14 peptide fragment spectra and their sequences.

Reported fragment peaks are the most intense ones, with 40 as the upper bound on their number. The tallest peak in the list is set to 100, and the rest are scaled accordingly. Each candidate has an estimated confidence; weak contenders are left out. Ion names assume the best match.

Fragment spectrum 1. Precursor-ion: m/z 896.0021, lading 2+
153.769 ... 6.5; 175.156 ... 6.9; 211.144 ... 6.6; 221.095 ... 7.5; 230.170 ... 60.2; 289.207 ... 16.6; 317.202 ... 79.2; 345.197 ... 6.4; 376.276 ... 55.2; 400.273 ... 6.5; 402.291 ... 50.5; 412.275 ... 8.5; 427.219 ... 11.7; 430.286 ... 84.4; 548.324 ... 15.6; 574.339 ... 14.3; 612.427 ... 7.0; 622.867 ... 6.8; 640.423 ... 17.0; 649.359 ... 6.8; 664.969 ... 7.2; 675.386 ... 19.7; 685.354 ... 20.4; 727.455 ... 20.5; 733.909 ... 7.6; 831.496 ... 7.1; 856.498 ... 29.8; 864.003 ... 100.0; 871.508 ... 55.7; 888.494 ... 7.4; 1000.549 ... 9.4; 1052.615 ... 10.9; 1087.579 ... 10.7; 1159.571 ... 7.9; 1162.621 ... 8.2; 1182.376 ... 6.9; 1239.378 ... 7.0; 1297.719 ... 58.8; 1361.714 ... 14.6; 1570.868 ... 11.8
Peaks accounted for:
376.276  y1
1361.714  y10
317.202  b1
430.286  b2
640.423  b4
727.455  b5
856.498  b6
1052.615  b8
574.339  y3-CH4SO
675.386  y4-CH4SO
871.508  y6-CH4SO
1000.549  y7-CH4SO
1087.579  y8-CH4SO
1297.719  y10-CH4SO
412.275  b2-H2O
289.207  a1
402.291  a2
612.427  a4
864.003  prec-CH4SO^2
211.144  internal IP
427.219  internal PLSE
230.170  intact tag
Interpretation: [TMT6plex]-SIPLSEPVTM[Oxidation]DK[TMT6plex]
Chance of being right: 99%
Modified residues: a TMT 6/10/11-plex tag on the N-terminus, oxidation on M10 and a TMT 6/10/11-plex tag on K12 | Error: -0.3 ppm | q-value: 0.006 | Protein's organism: Mus musculus

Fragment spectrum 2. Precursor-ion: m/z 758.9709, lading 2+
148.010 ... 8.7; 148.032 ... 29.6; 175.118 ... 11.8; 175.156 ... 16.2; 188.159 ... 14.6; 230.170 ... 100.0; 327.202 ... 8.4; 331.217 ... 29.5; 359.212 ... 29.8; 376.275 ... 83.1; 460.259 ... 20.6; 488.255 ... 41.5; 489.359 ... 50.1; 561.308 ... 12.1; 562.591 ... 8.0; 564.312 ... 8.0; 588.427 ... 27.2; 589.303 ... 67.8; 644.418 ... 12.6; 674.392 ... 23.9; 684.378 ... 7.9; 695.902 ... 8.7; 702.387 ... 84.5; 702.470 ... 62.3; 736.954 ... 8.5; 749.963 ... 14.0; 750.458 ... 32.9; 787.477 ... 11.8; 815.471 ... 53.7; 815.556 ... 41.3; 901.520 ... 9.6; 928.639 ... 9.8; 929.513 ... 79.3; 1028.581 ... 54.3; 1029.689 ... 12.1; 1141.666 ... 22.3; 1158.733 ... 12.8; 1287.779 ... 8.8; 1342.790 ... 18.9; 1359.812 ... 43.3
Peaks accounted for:
376.275  y1
489.359  y2
588.427  y3
702.470  y4
815.556  y5
928.639  y6
1029.689  y7
1158.733  y8
359.212  b1
488.255  b2
589.303  b3
702.387  b4
815.471  b5
929.513  b6
1028.581  b7
1141.666  b8
684.378  b4-H2O
331.217  a1
460.259  a2
561.308  a3
674.392  a4
787.477  a5
901.520  a6
749.963  prec-H2O^2
750.458  prec-NH3^2
327.202  internal LNV
230.170  intact tag
Interpretation: [TMT6plex]-EETLLNVIK[TMT6plex]
Chance of being right: 99%
Modified residues: a TMT 6/10/11-plex tag on the N-terminus and a TMT 6/10/11-plex tag on K9 | Error: -0.4 ppm | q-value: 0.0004

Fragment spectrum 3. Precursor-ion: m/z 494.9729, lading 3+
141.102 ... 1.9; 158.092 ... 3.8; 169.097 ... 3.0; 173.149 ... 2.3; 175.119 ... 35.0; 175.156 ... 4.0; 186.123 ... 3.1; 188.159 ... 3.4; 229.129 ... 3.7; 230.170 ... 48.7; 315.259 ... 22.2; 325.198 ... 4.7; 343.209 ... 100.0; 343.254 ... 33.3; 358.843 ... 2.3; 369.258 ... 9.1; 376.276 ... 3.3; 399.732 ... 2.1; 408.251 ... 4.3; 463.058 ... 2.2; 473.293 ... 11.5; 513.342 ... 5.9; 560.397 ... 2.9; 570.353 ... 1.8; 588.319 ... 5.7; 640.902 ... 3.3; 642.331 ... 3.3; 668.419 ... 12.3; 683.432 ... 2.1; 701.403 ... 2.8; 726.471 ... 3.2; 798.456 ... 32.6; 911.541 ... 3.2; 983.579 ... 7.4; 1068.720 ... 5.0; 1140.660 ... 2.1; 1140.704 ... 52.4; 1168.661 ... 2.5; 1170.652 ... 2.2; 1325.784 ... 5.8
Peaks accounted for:
175.119  y1
343.209  y3
408.251  y5^2
1140.660  y8
343.254  b1
668.419  b4
513.342  b5^2
1140.704  b6
158.092  y1-NH3
229.129  y2-NH3
325.198  y3-H2O
315.259  a1
141.102  internal PA-CO
169.097  internal PA
473.293  internal DK[TMT6plex]
588.319  internal DK[TMT6plex]D
683.432  internal PLDK[TMT6plex]
701.403  internal LDK[TMT6plex]D
798.456  internal PLDK[TMT6plex]D
230.170  intact tag
Interpretation: [TMT6plex]-LPLDK[TMT6plex]DPAR
Chance of being right: 98%
Modified residues: a TMT 6/10/11-plex tag on the N-terminus and a TMT 6/10/11-plex tag on K5 | Error: -0.2 ppm | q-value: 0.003 | Protein's organism: Mus musculus

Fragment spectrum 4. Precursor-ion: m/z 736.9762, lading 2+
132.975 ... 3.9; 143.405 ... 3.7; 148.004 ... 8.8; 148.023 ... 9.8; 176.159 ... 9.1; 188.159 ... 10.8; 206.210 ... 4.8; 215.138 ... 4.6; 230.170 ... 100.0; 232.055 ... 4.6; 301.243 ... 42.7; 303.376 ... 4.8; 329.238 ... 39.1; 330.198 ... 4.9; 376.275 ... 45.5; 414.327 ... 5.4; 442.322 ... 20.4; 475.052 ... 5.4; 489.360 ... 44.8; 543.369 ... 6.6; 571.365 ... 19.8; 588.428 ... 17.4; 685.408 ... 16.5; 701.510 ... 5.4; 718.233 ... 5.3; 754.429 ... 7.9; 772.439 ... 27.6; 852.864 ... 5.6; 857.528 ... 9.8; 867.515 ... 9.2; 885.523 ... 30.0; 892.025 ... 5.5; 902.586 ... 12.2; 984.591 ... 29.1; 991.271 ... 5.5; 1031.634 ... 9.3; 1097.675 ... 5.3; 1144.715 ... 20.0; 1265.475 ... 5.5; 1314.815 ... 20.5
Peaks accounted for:
376.275  y1
489.360  y2
588.428  y3
701.510  y4
902.586  y6
1031.634  y7
1144.715  y8
329.238  b1
442.322  b2
571.365  b3
685.408  b4
772.439  b5
885.523  b6
984.591  b7
1097.675  b8
754.429  b5-H2O
867.515  b6-H2O
301.243  a1
414.327  a2
543.369  a3
857.528  a6
230.170  intact tag
Interpretation: [TMT6plex]-VLENSLVLK[TMT6plex]
Chance of being right: 99%
Modified residues: a TMT 6/10/11-plex tag on the N-terminus and a TMT 6/10/11-plex tag on K9 | Error: -0.1 ppm | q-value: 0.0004

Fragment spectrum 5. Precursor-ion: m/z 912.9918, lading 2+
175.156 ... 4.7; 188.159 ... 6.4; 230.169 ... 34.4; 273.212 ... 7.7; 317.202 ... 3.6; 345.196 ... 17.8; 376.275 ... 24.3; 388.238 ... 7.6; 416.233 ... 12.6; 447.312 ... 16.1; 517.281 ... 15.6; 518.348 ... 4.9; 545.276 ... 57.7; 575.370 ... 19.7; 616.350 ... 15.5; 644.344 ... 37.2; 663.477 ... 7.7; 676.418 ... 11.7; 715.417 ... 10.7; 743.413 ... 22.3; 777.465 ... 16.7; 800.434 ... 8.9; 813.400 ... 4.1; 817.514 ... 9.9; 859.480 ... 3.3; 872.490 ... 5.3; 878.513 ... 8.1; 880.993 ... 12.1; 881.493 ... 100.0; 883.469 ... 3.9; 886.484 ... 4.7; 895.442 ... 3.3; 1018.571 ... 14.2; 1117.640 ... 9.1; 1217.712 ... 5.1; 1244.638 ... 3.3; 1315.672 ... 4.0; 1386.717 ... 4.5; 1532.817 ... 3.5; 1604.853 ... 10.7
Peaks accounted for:
376.275  y1
447.312  y2
518.348  y3
575.370  y4
676.418  y5
777.465  y6
878.513  y7
345.196  b1
416.233  b2
545.276  b3
644.344  b4
743.413  b5
800.434  b6
1018.571  y9-CH4SO
1117.640  y10-CH4SO
883.469  b7-CH4SO
317.202  a1
388.238  a2
517.281  a3
616.350  a4
715.417  a5
880.993  prec-CH4SO^2
230.169  intact tag
Interpretation: [TMT6plex]-DAEVVGM[Oxidation]TTTGAAK[TMT6plex]
Chance of being right: 99%
Modified residues: a TMT 6/10/11-plex tag on the N-terminus, oxidation on M7 and a TMT 6/10/11-plex tag on K14 | Error: -0.8 ppm | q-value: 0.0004 | Protein's organism: Mus musculus

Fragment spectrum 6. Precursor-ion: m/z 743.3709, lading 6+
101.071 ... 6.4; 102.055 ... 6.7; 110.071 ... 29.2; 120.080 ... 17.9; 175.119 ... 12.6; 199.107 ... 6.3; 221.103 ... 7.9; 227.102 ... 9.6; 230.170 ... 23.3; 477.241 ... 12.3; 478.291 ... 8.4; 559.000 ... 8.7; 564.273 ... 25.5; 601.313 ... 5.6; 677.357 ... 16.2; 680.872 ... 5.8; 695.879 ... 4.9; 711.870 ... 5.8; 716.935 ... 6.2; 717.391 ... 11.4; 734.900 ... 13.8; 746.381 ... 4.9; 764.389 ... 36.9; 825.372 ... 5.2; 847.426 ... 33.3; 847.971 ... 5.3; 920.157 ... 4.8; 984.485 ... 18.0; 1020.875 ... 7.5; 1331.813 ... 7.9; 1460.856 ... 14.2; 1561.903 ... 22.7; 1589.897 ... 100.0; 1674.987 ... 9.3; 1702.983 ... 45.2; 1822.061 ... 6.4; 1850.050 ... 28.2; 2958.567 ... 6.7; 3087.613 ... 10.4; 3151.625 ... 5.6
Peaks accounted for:
175.119  y1
477.241  y5
564.273  y6
677.357  y7
764.389  y8
1331.813  b5
1460.856  b6
1589.897  b7
1702.983  b8
1850.050  b9
746.381  y8-H2O
847.426  y9-CH4SO
984.485  y10-CH4SO
1561.903  a7
1674.987  a8
1822.061  a9
199.107  internal PE-CO
227.102  internal PE
101.071  imm. Q
102.055  imm. E
110.071  imm. H
120.080  imm. F
230.170  intact tag
Interpretation: [TMT6plex]-K[TMT6plex]EK[TMT6plex]EEEELFPESERPEM[Oxidation]LSEQEHM[Oxidation]SISGSSAR
Chance of being right: 90%
Modified residues: a TMT 6/10/11-plex tag on the N-terminus, a TMT 6/10/11-plex tag on K1, a TMT 6/10/11-plex tag on K3, oxidation on M17 and oxidation on M24 | Error: -0.2 ppm | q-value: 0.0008 | Protein's organism: Mus musculus

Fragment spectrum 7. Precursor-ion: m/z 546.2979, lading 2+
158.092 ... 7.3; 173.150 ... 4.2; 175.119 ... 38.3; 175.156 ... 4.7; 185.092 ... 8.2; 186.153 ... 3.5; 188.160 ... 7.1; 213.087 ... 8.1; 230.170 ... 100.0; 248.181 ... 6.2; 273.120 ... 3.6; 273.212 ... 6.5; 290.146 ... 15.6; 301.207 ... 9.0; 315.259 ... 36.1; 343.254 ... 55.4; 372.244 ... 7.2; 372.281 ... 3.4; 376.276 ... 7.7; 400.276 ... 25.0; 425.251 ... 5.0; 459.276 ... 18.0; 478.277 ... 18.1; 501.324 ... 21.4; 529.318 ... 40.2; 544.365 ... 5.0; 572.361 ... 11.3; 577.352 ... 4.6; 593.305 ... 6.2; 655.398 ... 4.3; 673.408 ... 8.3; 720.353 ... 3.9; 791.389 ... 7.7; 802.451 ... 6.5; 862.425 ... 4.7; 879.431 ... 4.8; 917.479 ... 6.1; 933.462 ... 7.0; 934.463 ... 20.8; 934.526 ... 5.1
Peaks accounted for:
175.119  y1
290.146  y2
720.353  y6
791.389  y7
301.207  b1
372.244  b2
459.276  b3
572.361  b4
673.408  b5
802.451  b6
917.479  b7
158.092  y1-NH3
273.120  y2-NH3
655.398  b5-H2O
273.212  a1
544.365  a4
230.170  intact tag
Interpretation: [TMT6plex]-AASLTEDR
Chance of being right: 99%
Modified residues: a TMT 6/10/11-plex tag on the N-terminus | Error: -0.8 ppm | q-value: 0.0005 | Protein's organism: Mus musculus

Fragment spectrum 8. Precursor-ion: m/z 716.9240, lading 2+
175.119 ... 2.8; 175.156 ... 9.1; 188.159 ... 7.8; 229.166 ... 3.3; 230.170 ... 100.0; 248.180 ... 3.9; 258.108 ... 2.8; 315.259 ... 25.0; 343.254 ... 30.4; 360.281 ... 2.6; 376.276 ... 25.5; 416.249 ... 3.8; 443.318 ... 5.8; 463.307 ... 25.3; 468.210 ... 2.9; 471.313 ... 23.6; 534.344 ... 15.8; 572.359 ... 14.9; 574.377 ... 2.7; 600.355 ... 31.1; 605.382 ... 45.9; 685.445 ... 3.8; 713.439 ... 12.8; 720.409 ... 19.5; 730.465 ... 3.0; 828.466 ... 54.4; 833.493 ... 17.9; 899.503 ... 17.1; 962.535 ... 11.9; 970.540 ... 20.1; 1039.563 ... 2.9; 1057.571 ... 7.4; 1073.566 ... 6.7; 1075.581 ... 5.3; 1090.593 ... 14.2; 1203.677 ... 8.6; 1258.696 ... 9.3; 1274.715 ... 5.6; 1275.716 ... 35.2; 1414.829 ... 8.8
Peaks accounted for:
376.276  y1
463.307  y2
534.344  y3
605.382  y4
720.409  y5
833.493  y6
962.535  y7
1090.593  y8
343.254  b1
471.313  b2
600.355  b3
713.439  b4
828.466  b5
899.503  b6
970.540  b7
1057.571  b8
1073.566  y8-NH3
1039.563  b8-H2O
315.259  a1
443.318  a2
572.359  a3
685.445  a4
258.108  internal QE
230.170  intact tag
Interpretation: [TMT6plex]-LQELDAASK[TMT6plex]
Chance of being right: 99%
Modified residues: a TMT 6/10/11-plex tag on the N-terminus and a TMT 6/10/11-plex tag on K9 | Error: -0.3 ppm | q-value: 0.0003 | Protein's organism: Mus musculus

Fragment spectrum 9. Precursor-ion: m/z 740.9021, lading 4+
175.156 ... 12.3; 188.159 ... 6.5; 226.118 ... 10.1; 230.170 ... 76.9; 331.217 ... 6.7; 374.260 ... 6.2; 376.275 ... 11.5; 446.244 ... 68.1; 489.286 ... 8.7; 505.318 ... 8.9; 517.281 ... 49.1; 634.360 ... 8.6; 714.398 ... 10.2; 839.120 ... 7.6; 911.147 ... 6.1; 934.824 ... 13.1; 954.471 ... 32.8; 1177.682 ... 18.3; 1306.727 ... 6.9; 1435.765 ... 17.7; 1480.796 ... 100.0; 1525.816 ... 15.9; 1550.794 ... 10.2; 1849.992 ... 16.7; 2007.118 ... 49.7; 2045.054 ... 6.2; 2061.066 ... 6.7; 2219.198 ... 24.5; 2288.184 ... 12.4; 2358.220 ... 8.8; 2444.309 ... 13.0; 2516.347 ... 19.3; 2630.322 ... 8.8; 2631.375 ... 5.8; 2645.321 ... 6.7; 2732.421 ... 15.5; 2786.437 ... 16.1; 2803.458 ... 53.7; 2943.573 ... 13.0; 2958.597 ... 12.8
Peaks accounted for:
376.275  y1
505.318  y2
634.360  y3
1177.682  y6
1306.727  y7
1435.765  y8
1550.794  y9
2007.118  y11
2219.198  y13
2444.309  y15
839.120  y16^3
331.217  b1
446.244  b2
517.281  b3
954.471  b7
1525.816  b10
489.286  a3
1480.796  prec^2
226.118  internal PQ
230.170  intact tag
Interpretation: [TMT6plex]-TDAPQPDVK[TMT6plex]DEEGK[TMT6plex]EEEK[TMT6plex]
Chance of being right: 99%
Modified residues: a TMT 6/10/11-plex tag on the N-terminus, a TMT 6/10/11-plex tag on K9, a TMT 6/10/11-plex tag on K14 and a TMT 6/10/11-plex tag on K18 | Error: -0.2 ppm | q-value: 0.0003 | Protein's organism: Mus musculus

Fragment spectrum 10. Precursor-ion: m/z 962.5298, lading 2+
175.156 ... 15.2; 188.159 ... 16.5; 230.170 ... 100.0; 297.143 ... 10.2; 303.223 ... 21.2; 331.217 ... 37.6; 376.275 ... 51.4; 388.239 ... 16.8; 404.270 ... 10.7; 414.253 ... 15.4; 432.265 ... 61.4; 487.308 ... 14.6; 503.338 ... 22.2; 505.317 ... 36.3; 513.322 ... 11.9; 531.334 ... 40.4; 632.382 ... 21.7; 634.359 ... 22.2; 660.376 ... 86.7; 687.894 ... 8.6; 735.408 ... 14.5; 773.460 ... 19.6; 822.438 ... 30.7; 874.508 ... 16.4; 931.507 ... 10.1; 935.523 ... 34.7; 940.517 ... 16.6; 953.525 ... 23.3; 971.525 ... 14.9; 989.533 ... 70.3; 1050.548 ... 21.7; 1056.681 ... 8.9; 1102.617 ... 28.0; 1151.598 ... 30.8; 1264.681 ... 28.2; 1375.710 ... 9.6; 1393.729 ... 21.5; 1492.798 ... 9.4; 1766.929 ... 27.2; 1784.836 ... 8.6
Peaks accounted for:
376.275  y1
505.317  y2
634.359  y3
735.408  y4
822.438  y5
935.523  y6
1050.548  y7
1151.598  y8
1264.681  y9
1393.729  y10
1492.798  y11
331.217  b1
432.265  b2
531.334  b3
660.376  b4
773.460  b5
874.508  b6
989.533  b7
1102.617  b8
487.308  y2-H2O
1375.710  y10-H2O
414.253  b2-H2O
513.322  b3-H2O
971.525  b7-H2O
303.223  a1
404.270  a2
503.338  a3
632.382  a4
953.525  prec-H2O^2
230.170  intact tag
Interpretation: [TMT6plex]-TTVEITDISTEEK[TMT6plex]
Chance of being right: 99%
Modified residues: a TMT 6/10/11-plex tag on the N-terminus and a TMT 6/10/11-plex tag on K13 | Error: -0.2 ppm | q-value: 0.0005 | Protein's organism: Mus musculus

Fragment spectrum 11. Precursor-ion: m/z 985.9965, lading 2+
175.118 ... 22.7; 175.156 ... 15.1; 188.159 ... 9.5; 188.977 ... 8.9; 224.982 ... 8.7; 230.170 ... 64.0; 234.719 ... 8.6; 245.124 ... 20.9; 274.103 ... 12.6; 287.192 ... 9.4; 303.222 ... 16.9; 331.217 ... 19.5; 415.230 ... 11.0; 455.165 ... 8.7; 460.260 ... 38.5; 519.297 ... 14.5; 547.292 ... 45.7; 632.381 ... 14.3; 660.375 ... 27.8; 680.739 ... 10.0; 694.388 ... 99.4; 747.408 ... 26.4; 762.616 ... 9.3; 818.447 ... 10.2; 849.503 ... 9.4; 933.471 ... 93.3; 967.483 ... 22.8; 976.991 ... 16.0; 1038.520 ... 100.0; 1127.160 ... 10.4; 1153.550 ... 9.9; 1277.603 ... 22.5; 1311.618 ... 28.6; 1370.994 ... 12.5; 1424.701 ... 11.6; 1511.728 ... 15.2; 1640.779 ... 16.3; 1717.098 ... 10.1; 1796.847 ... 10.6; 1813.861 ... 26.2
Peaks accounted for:
175.118  y1
694.388  y6
967.483  y9
1038.520  y10
1153.550  y11
1311.618  y13
1424.701  y14
1511.728  y15
1640.779  y16
331.217  b1
460.260  b2
547.292  b3
660.375  b4
747.408  b5
818.447  b6
933.471  b7
1277.603  b11
245.124  y2-NH3
415.230  y4-NH3
303.222  a1
519.297  a3
632.381  a4
976.991  prec-H2O^2
274.103  internal SAD
230.170  intact tag
Interpretation: [TMT6plex]-TESLSADAGTDYVGISR
Chance of being right: 99%
Modified residues: a TMT 6/10/11-plex tag on the N-terminus | Error: -0.6 ppm | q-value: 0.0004 | Protein's organism: Mus musculus

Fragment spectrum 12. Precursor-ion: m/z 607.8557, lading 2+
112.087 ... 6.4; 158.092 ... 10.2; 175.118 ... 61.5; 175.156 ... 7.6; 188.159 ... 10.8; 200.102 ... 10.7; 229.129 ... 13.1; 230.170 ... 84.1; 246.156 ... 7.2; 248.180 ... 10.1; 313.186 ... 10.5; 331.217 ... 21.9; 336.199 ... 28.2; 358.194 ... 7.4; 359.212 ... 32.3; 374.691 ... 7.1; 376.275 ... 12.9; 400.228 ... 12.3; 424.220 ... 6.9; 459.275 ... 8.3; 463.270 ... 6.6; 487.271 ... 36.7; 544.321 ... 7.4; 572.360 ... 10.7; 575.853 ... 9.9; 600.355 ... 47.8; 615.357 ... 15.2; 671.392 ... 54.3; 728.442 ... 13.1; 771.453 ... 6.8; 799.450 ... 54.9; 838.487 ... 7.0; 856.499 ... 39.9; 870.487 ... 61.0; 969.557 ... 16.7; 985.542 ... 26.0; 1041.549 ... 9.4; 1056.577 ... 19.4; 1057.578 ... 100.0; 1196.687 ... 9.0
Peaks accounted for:
175.118  y1
246.156  y2
544.321  y5
615.357  y6
728.442  y7
856.499  y8
359.212  b1
487.271  b2
600.355  b3
671.392  b4
799.450  b5
870.487  b6
969.557  b7
158.092  y1-NH3
229.129  y2-NH3
331.217  a1
459.275  a2
572.360  a3
771.453  a5
200.102  internal AQ
313.186  internal QLA
112.087  imm. R-NH3
230.170  intact tag
Interpretation: [TMT6plex]-EQLAQAVAR
Chance of being right: 99%
Modified residues: a TMT 6/10/11-plex tag on the N-terminus | Error: -1.1 ppm | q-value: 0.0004 | Protein's organism: Mus musculus

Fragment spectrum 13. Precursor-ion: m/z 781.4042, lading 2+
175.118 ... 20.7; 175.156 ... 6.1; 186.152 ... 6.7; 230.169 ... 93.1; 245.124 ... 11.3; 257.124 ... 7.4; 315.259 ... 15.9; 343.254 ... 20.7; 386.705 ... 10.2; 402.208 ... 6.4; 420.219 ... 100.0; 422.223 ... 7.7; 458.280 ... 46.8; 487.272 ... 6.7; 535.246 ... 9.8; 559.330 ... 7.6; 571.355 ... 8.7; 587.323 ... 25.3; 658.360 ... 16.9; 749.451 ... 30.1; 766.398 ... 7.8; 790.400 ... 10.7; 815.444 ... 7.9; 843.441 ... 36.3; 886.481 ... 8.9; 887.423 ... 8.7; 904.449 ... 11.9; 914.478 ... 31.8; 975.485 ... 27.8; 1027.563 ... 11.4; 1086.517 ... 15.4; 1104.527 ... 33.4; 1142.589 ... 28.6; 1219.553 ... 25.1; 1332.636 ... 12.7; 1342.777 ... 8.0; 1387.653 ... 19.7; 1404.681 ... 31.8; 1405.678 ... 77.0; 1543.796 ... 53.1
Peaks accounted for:
175.118  y1
420.219  y4
535.246  y5
790.400  y8
904.449  y9
975.485  y10
1104.527  y11
1219.553  y12
343.254  b1
458.280  b2
587.323  b3
658.360  b4
843.441  b6
914.478  b7
1027.563  b8
1142.589  b9
245.124  y2-NH3
402.208  y4-H2O
386.705  y8-H2O^2
887.423  y9-NH3
1086.517  y11-H2O
315.259  a1
559.330  a3
815.444  a6
886.481  a7
257.124  internal ANA
230.169  intact tag
Interpretation: [TMT6plex]-LDEANAALDSASR
Chance of being right: 99%
Modified residues: a TMT 6/10/11-plex tag on the N-terminus | Error: -0.5 ppm | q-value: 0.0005 | Protein's organism: Mus musculus

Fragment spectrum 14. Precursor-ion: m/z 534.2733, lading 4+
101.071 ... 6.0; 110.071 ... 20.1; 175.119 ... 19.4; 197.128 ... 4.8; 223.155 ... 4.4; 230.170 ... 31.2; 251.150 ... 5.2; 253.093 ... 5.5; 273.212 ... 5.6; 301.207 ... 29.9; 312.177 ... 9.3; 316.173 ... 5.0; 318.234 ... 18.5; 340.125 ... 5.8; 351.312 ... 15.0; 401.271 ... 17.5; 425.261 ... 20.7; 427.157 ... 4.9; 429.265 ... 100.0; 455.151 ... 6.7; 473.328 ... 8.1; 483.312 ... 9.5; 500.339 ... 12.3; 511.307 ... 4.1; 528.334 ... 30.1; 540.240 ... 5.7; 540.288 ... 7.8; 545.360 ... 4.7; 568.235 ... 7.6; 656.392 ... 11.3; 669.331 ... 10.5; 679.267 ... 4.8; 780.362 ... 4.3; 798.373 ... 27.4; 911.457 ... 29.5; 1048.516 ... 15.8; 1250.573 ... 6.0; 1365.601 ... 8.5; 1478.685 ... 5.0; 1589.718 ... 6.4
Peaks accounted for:
175.119  y1
312.177  y2
425.261  y3
540.288  y4
669.331  y5
798.373  y6
911.457  y7
1048.516  y8
1250.573  y10
1365.601  y11
1478.685  y12
301.207  b1
429.265  b2
528.334  b3
656.392  b4
780.362  y6-H2O
1589.718  y13-NH3
511.307  b3-NH3
273.212  a1
401.271  a2
500.339  a3
223.155  internal HL-CO
251.150  internal HL
253.093  internal DH
340.125  internal SDH
455.151  internal DSDH
101.071  imm. Q
110.071  imm. H
230.170  intact tag
Interpretation: [TMT6plex]-AQVQLDSDHLEEDIHR
Chance of being right: 99%
Modified residues: a TMT 6/10/11-plex tag on the N-terminus | Error: -0.6 ppm | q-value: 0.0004 | Protein's organism: Mus musculus

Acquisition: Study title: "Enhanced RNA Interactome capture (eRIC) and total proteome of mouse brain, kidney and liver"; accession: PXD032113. Material from Mus musculus was analysed. Organ cryosections UV-crosslinked (254 nm) or not, lysed, poly(A) RNPs captured on LNA2.T beads and RNase-eluted; SP3 digestion, TMT10plex labelling, high-pH fractionation; nano-LC C18 on Orbitrap Fusion Lumos, positive DDA. Digestion enzyme: trypsin. Spectra from Orbitrap Fusion Lumos.